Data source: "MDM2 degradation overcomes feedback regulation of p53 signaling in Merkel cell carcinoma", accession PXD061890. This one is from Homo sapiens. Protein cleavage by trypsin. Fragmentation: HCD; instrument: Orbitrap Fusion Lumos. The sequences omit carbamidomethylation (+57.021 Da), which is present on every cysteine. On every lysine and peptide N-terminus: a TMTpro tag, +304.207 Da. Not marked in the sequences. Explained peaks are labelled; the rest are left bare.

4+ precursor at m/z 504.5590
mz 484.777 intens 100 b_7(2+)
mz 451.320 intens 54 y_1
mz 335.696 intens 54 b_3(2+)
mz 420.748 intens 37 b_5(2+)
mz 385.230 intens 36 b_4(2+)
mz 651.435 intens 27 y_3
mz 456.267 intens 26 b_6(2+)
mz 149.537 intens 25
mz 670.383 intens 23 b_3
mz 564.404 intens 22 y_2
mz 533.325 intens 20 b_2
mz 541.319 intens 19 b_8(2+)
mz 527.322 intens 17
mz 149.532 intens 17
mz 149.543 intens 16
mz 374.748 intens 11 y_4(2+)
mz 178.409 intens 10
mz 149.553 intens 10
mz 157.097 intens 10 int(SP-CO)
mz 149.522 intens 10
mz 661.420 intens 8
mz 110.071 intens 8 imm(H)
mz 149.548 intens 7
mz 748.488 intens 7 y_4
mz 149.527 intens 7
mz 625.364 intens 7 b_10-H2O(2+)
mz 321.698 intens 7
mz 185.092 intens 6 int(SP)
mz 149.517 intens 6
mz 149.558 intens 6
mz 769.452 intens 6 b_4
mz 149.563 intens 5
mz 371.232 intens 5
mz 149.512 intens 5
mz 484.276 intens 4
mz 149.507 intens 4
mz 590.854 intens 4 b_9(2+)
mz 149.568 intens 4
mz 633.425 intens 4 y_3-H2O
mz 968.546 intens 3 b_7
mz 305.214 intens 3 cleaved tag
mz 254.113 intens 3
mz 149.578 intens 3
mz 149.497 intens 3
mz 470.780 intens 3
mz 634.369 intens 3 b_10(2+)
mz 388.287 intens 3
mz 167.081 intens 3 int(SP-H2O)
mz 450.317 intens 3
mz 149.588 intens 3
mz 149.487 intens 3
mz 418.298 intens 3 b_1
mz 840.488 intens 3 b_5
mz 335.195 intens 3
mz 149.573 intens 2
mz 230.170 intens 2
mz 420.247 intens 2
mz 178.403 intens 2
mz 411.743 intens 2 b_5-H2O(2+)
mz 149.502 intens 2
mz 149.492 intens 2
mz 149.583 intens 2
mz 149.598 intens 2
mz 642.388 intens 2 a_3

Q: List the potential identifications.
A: LN[+0.9840]HVAAGLVSPSLK, near certain, 99%

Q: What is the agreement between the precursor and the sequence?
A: m/z (calc) = 504.5591; error = -0.2 ppm.

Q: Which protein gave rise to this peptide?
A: Serine/arginine-rich splicing factor 11 (SRSF11, Q05519), residues 198 to 211.

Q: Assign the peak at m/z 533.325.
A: mz=533.325; ion=b_2; description=the first 2 residues (LN), charge 1+